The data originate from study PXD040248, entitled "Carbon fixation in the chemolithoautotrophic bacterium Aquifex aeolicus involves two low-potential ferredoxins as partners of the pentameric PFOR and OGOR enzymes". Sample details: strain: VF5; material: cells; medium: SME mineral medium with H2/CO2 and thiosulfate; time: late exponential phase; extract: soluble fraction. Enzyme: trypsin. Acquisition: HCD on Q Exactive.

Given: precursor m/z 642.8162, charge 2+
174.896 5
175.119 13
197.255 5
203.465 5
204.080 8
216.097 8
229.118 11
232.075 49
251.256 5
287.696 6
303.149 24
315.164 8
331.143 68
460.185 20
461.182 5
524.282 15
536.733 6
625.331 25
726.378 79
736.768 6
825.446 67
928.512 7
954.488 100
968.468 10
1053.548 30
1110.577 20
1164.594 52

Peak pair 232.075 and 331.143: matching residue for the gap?
It works out to 99.068, which fits valine (V) (residue mass 99.068).

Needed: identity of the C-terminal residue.
The residue is arginine (R).

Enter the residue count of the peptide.
11 residues long.

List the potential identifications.
C(pam)GVEVTTSYVR
Assignment confidence: highly likely, 90%

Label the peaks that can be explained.
175.119 = y(1) | 204.080 = a(2) | 229.118 = internal VE | 232.075 = b(2) | 303.149 = a(3) | 331.143 = b(3) | 460.185 = b(4) | 524.282 = y(4) | 625.331 = y(5) | 726.378 = y(6) | 825.446 = y(7) | 954.488 = y(8) | 1053.548 = y(9) | 1110.577 = y(10)

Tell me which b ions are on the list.
b2, b3 and b4.